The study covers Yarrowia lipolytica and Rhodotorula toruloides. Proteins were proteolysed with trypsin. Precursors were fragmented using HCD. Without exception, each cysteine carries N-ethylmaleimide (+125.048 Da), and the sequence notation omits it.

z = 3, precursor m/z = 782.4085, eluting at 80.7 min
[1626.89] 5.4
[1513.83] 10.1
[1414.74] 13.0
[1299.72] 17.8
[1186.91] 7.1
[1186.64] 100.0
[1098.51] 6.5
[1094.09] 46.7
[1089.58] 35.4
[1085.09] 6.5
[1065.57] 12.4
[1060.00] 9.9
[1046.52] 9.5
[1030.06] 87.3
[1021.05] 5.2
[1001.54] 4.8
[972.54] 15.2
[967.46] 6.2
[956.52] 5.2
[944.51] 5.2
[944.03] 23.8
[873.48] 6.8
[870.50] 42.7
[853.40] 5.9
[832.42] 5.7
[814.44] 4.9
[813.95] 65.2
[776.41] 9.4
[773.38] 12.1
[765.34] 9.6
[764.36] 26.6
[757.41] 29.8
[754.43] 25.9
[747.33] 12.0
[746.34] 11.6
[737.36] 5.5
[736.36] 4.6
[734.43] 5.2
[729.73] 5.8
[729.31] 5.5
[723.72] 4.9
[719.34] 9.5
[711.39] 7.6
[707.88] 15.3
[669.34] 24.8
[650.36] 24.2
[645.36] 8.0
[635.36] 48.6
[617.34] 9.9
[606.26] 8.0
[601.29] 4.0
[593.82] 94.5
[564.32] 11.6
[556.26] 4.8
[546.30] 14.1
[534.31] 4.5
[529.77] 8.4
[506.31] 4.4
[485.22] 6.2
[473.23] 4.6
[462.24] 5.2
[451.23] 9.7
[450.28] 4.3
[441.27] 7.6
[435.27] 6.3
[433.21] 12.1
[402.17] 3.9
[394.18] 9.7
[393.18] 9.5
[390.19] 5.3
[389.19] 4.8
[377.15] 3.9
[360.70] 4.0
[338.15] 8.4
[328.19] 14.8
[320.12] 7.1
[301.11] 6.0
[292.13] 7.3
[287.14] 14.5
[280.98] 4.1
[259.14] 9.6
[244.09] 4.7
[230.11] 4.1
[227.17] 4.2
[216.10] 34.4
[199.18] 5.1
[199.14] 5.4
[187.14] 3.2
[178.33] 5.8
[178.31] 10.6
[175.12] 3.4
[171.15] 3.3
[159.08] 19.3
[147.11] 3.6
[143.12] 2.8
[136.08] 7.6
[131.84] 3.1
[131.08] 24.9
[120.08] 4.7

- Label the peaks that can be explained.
  147.11 (y1) | 450.28 (y3) | 564.32 (y4) | 734.43 (y6) | 1089.58 (y9) | 1186.64 (y10) | 593.82 (y10++) | 1299.72 (y11) | 650.36 (y11++) | 1414.74 (y12) | 707.88 (y12++) | 1513.83 (y13) | 757.41 (y13++) | 1626.89 (y14) | 813.95 (y14++) | 870.50 (y15++) | 944.03 (y16++) | 972.54 (y17++) | 1030.06 (y18++) | 1065.57 (y19++) | 1094.09 (y20++) | 159.08 (b2) | 216.10 (b3) | 287.14 (b4) | 402.17 (b5) | 606.26 (b7) | 719.34 (b8) | 832.42 (b9) | 1046.52 (b11) | 1021.05 (y18-H2O++) | 1085.09 (y20-H2O++) | 131.08 (a2) | 259.14 (a4) | 776.41 (precursor-H2O+++) | 199.18 (II-CO internal) | 227.17 (II internal) | 244.09 (GAN[Deamidated] internal) | 320.12 (N[Deamidated]GF internal) | 328.19 (IVD internal) | 433.21 (N[Deamidated]GFI internal) | 120.08 (imm(F))

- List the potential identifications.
  SAGAN[Deamidated]GFIIVDLPPEEAVNFRK
Conf.: 0.98
Runners-up: nothing close

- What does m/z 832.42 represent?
  m/z 832.42 is assigned as b9, that is, the first 9 residues (SAGANGFII), charge 1+.

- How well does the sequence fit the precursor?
  Theory gives m/z 782.4094; the error is then -1.1 ppm.

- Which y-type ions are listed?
  y1, y3, y4, y6, y9, y10, y11, y12, y13, y14, y15, y16, y17, y18, y19 and y20.

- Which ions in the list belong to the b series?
  b2, b3, b4, b5, b7, b8, b9 and b11.